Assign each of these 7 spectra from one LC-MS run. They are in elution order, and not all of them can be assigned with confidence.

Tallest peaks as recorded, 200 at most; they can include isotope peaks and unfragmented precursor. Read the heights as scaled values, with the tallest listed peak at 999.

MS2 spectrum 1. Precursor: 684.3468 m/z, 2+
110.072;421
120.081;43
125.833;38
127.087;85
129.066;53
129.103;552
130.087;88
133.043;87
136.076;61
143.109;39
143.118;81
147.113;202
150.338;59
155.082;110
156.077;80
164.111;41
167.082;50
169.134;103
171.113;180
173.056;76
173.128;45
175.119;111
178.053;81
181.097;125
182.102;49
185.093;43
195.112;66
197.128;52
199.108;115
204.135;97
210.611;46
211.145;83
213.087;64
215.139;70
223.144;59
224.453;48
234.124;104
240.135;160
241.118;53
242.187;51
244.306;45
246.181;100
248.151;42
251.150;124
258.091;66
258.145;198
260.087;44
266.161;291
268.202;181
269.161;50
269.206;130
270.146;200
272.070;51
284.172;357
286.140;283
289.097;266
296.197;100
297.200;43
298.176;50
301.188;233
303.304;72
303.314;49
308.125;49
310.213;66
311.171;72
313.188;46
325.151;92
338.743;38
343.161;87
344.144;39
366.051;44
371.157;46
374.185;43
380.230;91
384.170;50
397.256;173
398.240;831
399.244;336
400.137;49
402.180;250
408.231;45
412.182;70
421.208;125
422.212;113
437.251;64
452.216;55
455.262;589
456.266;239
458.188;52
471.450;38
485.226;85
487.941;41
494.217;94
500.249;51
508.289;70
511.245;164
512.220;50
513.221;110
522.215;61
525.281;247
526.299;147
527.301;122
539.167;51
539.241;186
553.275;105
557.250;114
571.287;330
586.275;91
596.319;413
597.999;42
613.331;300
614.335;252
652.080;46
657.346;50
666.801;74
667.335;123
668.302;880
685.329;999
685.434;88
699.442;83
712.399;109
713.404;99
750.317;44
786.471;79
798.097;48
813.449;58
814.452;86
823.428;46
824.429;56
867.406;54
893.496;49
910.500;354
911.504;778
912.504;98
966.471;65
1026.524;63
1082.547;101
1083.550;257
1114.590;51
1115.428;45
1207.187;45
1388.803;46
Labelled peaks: 147.113 y1+; 204.135 y2+; 301.188 y3+; 398.240 y4+; 455.262 y5+; 526.299 y6+; 613.331 y7+; 712.399 y8+; 813.449 y9+; 910.500 y10+; 1082.547 y12+; 173.056 b2+; 286.140 b3+; 343.161 b4+; 458.188 b5+; 129.103 y1-H2O+; 130.087 y1-NH3+; 380.230 y4-H2O+; 325.151 b4-H2O+; 258.145 a3+; 298.176 int. PTV; 371.157 int. GDPT; 399.244 y4+ 13C; 456.266 y5+ 13C; 713.404 y8+ 13C
Shortlist:
* N[+0.9840]GIGDPTVSAGPPGK (98%)

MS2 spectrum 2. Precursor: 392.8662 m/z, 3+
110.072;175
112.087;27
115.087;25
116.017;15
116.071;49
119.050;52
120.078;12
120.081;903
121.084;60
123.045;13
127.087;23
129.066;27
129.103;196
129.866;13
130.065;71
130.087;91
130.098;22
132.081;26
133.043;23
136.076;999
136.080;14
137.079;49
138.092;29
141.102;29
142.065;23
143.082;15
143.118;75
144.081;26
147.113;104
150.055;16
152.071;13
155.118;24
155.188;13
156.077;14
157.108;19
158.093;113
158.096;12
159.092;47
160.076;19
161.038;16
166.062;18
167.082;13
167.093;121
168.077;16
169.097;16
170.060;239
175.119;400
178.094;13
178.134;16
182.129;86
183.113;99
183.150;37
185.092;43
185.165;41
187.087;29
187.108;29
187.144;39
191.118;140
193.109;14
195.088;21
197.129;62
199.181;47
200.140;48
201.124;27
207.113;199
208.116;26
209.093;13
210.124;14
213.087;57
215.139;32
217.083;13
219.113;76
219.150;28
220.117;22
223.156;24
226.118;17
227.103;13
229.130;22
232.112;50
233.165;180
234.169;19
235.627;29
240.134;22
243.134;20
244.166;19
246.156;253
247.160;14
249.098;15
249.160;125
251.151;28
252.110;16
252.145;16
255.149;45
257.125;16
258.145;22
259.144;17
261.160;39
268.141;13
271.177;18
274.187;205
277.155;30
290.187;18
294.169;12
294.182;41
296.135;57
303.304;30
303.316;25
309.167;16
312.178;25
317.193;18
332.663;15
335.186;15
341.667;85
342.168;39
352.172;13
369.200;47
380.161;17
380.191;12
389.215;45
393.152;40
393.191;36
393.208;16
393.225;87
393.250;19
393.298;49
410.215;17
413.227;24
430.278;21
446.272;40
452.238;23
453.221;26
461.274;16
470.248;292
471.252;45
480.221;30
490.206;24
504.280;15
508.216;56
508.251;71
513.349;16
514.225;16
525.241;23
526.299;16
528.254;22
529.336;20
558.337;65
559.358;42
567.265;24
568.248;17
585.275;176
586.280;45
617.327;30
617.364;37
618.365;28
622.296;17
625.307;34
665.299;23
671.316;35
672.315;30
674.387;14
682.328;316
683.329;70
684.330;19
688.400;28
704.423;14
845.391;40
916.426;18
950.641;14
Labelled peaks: 175.119 y1+; 369.200 y2+; 470.248 y3+; 235.627 y3++; 585.275 y4+; 682.328 y5+; 341.667 y5++; 845.391 y6+; 916.426 y7+; 261.160 b2+; 157.108 y1-H2O+; 158.093 y1-NH3+; 352.172 y2-NH3+; 452.238 y3-H2O+; 453.221 y3-NH3+; 567.265 y4-H2O+; 568.248 y4-NH3+; 665.299 y5-NH3+; 332.663 y5-H2O++; 233.165 a2+; 185.092 int. PD-CO; 191.118 int. FA-CO; 213.087 int. PD; 217.083 int. DT; 219.113 int. FA; 268.141 int. TH[+57.0215]-CO; 296.135 int. TH[+57.0215]; 508.216 int. PDTH[+57.0215]; 110.072 immonium H; 112.087 immonium R-NH3; 120.081 immonium F; 136.076 immonium Y; 121.084 immonium F 13C; 137.079 immonium Y 13C; 220.117 int. FA 13C; 234.169 a2+ 13C; 342.168 y5++ 13C; 471.252 y3+ 13C; 586.280 y4+ 13C; 683.329 y5+ 13C; 684.330 y5+ 13C2
Shortlist:
* LFAYPDTH[+57.0215]R (75%)
* something else (25%)

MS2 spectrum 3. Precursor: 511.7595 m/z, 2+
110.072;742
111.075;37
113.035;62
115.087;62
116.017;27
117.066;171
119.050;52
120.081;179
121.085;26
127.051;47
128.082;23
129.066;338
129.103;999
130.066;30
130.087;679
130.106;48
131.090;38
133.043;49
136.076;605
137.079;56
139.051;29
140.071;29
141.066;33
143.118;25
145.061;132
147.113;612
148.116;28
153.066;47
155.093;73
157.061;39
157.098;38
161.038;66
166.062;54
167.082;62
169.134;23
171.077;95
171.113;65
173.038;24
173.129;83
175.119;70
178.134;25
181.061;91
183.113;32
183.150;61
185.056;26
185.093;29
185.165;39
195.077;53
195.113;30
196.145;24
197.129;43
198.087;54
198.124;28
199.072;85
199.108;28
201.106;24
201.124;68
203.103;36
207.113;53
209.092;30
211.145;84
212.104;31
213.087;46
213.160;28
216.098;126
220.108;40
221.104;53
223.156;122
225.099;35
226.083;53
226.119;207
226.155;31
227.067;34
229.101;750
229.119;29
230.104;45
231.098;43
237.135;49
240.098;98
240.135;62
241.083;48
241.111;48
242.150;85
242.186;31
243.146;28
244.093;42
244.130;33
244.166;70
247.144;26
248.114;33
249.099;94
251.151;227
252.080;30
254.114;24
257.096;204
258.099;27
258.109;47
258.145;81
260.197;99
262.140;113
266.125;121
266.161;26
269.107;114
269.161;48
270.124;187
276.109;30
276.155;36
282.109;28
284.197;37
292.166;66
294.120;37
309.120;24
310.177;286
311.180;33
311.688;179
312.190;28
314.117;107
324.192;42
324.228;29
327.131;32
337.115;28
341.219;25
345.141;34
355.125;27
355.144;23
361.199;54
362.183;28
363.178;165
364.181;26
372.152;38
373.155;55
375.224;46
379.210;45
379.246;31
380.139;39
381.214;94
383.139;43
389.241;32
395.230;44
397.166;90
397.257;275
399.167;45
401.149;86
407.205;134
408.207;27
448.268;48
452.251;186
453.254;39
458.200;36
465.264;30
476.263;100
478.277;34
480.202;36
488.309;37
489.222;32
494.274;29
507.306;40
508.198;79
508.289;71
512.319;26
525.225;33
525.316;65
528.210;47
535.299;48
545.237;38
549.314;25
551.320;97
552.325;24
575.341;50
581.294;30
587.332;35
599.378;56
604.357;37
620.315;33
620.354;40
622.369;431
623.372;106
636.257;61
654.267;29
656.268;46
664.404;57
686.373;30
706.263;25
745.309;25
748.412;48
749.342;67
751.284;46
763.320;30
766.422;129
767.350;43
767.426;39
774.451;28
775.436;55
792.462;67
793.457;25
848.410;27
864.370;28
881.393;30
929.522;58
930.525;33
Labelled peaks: 147.113 y1+; 260.197 y2+; 397.257 y3+; 525.316 y4+; 622.369 y5+; 311.688 y5++; 766.422 y7+; 257.096 b2+; 314.117 b3+; 401.149 b4+; 763.320 b7+; 129.103 y1-H2O+; 130.087 y1-NH3+; 242.186 y2-H2O+; 379.246 y3-H2O+; 507.306 y4-H2O+; 508.289 y4-NH3+; 748.412 y7-H2O+; 383.139 b4-H2O+; 745.309 b7-H2O+; 373.155 b7-H2O++; 116.017 a1+; 229.101 a2+; 240.135 int. LGS-H2O; 258.145 int. LGS; 363.178 int. PQH; 379.210 int. QHL; 476.263 int. PQHL; 110.072 immonium H; 111.075 immonium H 13C; 130.106 y1-H2O+ 13C; 131.090 y1-NH3+ 13C; 148.116 y1+ 13C; 230.104 a2+ 13C; 258.099 b2+ 13C; 312.190 y5++ 13C; 364.181 int. PQH 13C; 623.372 y5+ 13C; 767.426 y7+ 13C
Shortlist:
* C[+39.9949]LGSPQHLK (75%)
* something else (25%)

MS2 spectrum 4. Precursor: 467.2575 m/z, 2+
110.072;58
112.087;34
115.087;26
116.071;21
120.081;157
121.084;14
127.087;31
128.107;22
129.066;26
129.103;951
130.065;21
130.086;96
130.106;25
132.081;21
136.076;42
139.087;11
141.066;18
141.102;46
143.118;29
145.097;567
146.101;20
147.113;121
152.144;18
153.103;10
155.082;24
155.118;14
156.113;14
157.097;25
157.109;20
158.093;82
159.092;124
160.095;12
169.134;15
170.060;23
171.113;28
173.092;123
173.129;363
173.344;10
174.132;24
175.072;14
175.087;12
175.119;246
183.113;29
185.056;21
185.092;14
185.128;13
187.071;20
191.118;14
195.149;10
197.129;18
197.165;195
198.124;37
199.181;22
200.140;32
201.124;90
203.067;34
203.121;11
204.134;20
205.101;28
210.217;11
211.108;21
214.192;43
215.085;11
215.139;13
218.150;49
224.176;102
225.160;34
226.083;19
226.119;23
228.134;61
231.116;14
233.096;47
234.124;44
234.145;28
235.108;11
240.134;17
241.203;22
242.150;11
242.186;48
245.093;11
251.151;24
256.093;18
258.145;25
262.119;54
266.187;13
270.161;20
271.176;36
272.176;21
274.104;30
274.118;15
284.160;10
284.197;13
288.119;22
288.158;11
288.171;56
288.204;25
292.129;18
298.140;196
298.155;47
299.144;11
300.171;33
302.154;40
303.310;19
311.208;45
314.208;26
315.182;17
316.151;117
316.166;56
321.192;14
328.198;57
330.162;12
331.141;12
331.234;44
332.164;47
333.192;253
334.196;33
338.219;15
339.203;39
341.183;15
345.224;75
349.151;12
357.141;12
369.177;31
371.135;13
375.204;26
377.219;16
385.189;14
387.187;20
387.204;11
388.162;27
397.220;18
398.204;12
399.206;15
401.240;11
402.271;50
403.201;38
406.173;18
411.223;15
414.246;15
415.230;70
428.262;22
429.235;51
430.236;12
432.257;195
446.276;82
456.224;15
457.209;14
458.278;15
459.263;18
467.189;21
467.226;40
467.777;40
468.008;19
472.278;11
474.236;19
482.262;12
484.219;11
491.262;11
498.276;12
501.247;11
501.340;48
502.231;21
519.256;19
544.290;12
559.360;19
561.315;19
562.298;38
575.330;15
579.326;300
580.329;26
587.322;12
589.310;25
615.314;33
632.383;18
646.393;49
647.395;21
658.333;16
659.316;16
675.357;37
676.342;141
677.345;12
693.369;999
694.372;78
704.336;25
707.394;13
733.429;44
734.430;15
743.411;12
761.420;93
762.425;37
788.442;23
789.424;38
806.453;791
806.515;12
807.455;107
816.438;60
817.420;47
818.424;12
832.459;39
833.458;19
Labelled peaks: 147.113 y1+; 333.192 y2+; 446.276 y3+; 559.360 y4+; 646.393 y5+; 761.420 y6+; 832.459 y7+; 173.092 b2+; 288.119 b3+; 129.103 y1-H2O+; 130.086 y1-NH3+; 315.182 y2-H2O+; 316.166 y2-NH3+; 743.411 y6-H2O+; 155.082 b2-H2O+; 357.141 b4-H2O+; 145.097 a2+; 159.092 immonium W; 130.106 y1-H2O+ 13C; 146.101 a2+ 13C; 160.095 immonium W 13C; 334.196 y2+ 13C; 647.395 y5+ 13C; 762.425 y6+ 13C; 833.458 y7+ 13C
Shortlist:
* TAN[+0.9840]SLLWK (85%)
* something else (15%)

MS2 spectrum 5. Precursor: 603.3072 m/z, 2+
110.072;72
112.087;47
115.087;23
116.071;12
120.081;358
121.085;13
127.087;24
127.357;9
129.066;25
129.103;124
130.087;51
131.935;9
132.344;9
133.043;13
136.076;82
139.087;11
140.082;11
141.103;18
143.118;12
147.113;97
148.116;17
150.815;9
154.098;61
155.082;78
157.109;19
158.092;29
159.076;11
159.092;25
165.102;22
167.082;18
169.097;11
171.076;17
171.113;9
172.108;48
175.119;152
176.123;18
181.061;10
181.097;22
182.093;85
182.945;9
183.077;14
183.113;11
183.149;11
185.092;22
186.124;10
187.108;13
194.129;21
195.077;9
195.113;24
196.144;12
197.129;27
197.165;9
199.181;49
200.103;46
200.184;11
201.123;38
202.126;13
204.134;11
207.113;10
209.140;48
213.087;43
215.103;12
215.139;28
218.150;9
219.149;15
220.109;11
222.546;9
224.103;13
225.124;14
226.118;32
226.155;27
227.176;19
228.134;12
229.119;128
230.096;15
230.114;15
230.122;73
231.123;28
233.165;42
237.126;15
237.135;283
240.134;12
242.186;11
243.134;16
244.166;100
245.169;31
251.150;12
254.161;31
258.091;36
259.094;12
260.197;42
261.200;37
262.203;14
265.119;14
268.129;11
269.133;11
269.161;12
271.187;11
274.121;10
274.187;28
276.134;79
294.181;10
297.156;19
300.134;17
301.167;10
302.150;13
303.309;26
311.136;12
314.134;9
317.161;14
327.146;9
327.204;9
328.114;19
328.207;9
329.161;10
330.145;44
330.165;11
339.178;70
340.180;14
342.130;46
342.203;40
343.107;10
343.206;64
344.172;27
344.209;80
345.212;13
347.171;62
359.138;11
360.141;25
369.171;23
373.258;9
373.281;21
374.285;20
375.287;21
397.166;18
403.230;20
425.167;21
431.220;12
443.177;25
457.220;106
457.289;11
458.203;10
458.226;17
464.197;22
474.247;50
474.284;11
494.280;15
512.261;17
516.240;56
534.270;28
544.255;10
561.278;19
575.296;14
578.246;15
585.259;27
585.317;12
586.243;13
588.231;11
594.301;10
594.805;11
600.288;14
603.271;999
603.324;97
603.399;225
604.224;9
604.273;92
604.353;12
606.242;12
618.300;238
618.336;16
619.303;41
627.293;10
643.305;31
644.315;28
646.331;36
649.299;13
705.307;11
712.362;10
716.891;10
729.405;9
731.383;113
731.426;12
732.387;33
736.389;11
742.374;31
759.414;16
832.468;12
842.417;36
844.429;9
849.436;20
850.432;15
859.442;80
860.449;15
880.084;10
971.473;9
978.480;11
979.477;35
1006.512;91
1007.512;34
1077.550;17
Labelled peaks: 175.119 y1+; 474.247 y3+; 561.278 y4+; 618.300 y5+; 731.383 y6+; 859.442 y7+; 1006.512 y8+; 1077.550 y9+; 200.103 b2+; 347.171 b3+; 157.109 y1-H2O+; 158.092 y1-NH3+; 344.172 y2-NH3+; 544.255 y4-NH3+; 600.288 y5-H2O+; 842.417 y7-NH3+; 182.093 b2-H2O+; 183.077 b2-NH3+; 329.161 b3-H2O+; 330.145 b3-NH3+; 457.220 b4-H2O+; 458.203 b4-NH3+; 172.108 a2+; 594.301 p-H2O++; 112.087 immonium R-NH3; 120.081 immonium F; 159.092 immonium W; 121.085 immonium F 13C; 176.123 y1+ 13C; 458.226 b4-H2O+ 13C; 594.805 p-H2O++ 13C; 619.303 y5+ 13C; 732.387 y6+ 13C; 860.449 y7+ 13C; 1007.512 y8+ 13C
Shortlist:
* QAFQIGSP[+15.9949]WR (70%)
* QAFQIGSPW[+15.9949]R (5%)
* something else (25%)

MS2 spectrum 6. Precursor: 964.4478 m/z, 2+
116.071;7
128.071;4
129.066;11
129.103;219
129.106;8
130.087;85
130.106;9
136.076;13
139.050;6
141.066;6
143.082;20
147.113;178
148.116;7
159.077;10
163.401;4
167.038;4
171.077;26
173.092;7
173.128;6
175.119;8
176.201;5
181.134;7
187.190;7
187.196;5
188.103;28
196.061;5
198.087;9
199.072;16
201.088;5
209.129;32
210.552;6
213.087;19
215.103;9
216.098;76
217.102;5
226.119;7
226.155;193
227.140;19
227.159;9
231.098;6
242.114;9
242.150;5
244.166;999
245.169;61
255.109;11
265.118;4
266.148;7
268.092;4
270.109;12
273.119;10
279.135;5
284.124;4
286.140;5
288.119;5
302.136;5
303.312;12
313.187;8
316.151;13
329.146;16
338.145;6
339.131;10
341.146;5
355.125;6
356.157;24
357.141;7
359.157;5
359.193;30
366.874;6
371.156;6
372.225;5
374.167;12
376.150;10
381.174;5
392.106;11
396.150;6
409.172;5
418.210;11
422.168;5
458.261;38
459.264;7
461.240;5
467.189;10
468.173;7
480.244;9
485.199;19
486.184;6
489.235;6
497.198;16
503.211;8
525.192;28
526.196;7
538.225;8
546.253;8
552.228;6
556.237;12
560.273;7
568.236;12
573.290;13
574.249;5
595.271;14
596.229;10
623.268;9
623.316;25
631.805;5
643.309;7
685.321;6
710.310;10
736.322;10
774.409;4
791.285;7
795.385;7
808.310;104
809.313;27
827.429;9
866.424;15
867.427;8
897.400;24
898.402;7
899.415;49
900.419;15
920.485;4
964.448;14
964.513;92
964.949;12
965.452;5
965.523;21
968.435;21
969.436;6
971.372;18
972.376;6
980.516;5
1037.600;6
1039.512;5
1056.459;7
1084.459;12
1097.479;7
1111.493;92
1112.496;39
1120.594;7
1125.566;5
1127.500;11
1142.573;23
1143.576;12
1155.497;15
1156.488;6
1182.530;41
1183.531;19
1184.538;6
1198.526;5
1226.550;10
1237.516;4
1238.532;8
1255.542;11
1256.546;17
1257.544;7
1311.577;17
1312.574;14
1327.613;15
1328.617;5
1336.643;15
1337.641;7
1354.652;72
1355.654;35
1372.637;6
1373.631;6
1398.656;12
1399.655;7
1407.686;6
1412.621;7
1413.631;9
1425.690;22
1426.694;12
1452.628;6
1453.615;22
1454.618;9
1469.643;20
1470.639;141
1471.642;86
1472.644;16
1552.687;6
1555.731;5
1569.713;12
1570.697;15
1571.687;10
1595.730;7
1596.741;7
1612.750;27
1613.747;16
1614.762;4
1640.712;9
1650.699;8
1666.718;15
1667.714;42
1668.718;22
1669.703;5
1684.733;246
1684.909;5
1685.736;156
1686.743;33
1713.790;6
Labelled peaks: 147.113 y1+; 244.166 y2+; 359.193 y3+; 458.261 y4+; 573.290 y5+; 1120.594 y10+; 1354.652 y12+; 1425.690 y13+; 216.098 b2+; 273.119 b3+; 374.167 b4+; 503.211 b5+; 574.249 b6+; 808.310 b8+; 971.372 b9+; 1084.459 b10+; 1155.497 b11+; 1256.546 b12+; 1470.639 b14+; 1569.713 b15+; 1684.733 b16+; 129.103 y1-H2O+; 130.087 y1-NH3+; 226.155 y2-H2O+; 227.140 y2-NH3+; 1336.643 y12-H2O+; 1407.686 y13-H2O+; 198.087 b2-H2O+; 199.072 b2-NH3+; 255.109 b3-H2O+; 356.157 b4-H2O+; 357.141 b4-NH3+; 485.199 b5-H2O+; 486.184 b5-NH3+; 556.237 b6-H2O+; 791.285 b8-NH3+; 1238.532 b12-H2O+; 1452.628 b14-H2O+; 1453.615 b14-NH3+; 1552.687 b15-NH3+; 1666.718 b16-H2O+; 1667.714 b16-NH3+; 188.103 a2+; 546.253 a6+; 1056.459 a10+; 1127.500 a11+; 964.448 p++; 141.066 int. TG-H2O; 159.077 int. TG; 173.092 int. AT; 201.088 int. EA; 213.087 int. DP; 215.103 int. VD; 231.098 int. TE; 270.109 int. GTE-H2O; 284.124 int. TEA-H2O; 288.119 int. GTE; 302.136 int. TEA; 316.151 int. TVD; 359.157 int. GTEA; 136.076 immonium Y; 130.106 y1-H2O+ 13C; 148.116 y1+ 13C; 217.102 b2+ 13C; 227.159 y2-H2O+ 13C; 245.169 y2+ 13C; 459.264 y4+ 13C; 809.313 b8+ 13C; 964.949 p++ 13C; 965.452 p++ 13C2; 972.376 b9+ 13C; 1257.544 b12+ 13C; 1337.641 y12-H2O+ 13C; 1355.654 y12+ 13C; 1426.694 y13+ 13C; 1454.618 b14-NH3+ 13C; 1471.642 b14+ 13C; 1472.644 b14+ 13C2; 1668.718 b16-NH3+ 13C; 1685.736 b16+ 13C; 1686.743 b16+ 13C2
Shortlist:
* NTGTEAPDYLATVDVDPK plus a sodium ion in place of a proton (+21.982 Da), site not determined (90%)

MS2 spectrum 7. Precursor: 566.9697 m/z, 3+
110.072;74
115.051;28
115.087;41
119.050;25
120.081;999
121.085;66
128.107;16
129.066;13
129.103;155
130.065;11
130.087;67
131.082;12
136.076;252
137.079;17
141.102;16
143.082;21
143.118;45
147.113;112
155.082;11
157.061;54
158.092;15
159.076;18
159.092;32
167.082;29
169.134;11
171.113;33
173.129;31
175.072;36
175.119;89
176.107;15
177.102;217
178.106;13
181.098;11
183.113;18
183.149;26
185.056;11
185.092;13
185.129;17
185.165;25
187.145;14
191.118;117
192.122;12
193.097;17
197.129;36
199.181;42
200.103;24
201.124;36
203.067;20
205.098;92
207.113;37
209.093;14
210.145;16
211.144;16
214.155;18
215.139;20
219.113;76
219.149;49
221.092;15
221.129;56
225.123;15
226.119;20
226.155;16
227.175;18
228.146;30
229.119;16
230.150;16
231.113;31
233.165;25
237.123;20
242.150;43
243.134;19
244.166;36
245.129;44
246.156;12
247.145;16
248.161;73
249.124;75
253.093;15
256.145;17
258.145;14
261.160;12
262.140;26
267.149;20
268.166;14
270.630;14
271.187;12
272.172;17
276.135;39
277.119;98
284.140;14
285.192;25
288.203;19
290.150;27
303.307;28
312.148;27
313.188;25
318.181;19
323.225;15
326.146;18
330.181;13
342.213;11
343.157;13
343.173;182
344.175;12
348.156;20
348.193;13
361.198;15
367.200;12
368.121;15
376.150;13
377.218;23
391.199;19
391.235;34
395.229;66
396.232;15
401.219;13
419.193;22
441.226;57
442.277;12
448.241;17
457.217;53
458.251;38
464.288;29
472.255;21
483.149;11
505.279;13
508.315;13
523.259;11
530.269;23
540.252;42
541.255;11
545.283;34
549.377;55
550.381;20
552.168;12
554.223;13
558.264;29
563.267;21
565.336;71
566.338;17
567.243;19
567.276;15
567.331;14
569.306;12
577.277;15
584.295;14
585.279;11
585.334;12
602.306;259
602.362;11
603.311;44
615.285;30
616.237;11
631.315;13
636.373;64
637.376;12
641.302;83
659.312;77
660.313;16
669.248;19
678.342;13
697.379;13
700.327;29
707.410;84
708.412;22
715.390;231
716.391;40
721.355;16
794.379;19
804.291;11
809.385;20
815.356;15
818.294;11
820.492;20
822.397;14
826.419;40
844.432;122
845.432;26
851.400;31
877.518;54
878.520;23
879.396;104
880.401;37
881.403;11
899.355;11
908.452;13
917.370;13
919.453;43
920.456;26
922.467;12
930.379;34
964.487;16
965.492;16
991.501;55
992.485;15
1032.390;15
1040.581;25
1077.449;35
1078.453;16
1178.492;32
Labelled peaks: 147.113 y1+; 248.161 y2+; 395.229 y3+; 508.315 y4+; 565.336 y5+; 636.373 y6+; 707.410 y7+; 820.492 y8+; 877.518 y9+; 1040.581 y10+; 228.146 b2+; 343.173 b3+; 457.217 b4+; 558.264 b5+; 659.312 b6+; 879.396 b8+; 992.485 b9+; 129.103 y1-H2O+; 130.087 y1-NH3+; 230.150 y2-H2O+; 377.218 y3-H2O+; 326.146 b3-NH3+; 540.252 b5-H2O+; 270.630 b5-H2O++; 641.302 b6-H2O+; 523.259 b10-H2O++; 530.269 a5+; 631.315 a6+; 851.400 a8+; 964.487 a9+; 115.087 int. AA-CO; 129.066 int. AG; 143.082 int. AA; 143.118 int. GL-CO; 171.113 int. GL; 185.129 int. LA; 193.097 int. YG-CO; 200.103 int. AAG; 221.092 int. YG; 221.129 int. FT-CO; 231.113 int. FT-H2O; 233.165 int. LF-CO; 242.150 int. GLA; 249.124 int. FT; 261.160 int. LF; 313.188 int. GLAA; 318.181 int. GLF; 120.081 immonium F; 136.076 immonium Y; 121.085 immonium F 13C; 137.079 immonium Y 13C; 344.175 b3+ 13C; 396.232 y3+ 13C; 541.255 b5-H2O+ 13C; 566.338 y5+ 13C; 637.376 y6+ 13C; 660.313 b6+ 13C; 708.412 y7+ 13C; 878.520 y9+ 13C; 880.401 b8+ 13C; 881.403 b8+ 13C2; 965.492 a9+ 13C
Shortlist:
* RAN[+0.9840]NTTYGLAAGLFTK (98%)

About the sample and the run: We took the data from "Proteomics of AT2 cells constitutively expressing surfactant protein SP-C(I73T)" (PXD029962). Taxon: Mus musculus. AT2 cells isolated, proteins extracted by MPLEx, reduced, alkylated, trypsin digested, C18 desalted; nanoLC (70 cm C18) on Q Exactive HF-X, data-dependent HCD, label-free. Sample conditions: strain: C57BL/6J; material: isolated lung alveolar type 2 cells; genotype: Sftpc I73T knock-in (I73T/CreERT). Enzyme: trypsin. Ions fragmented via HCD.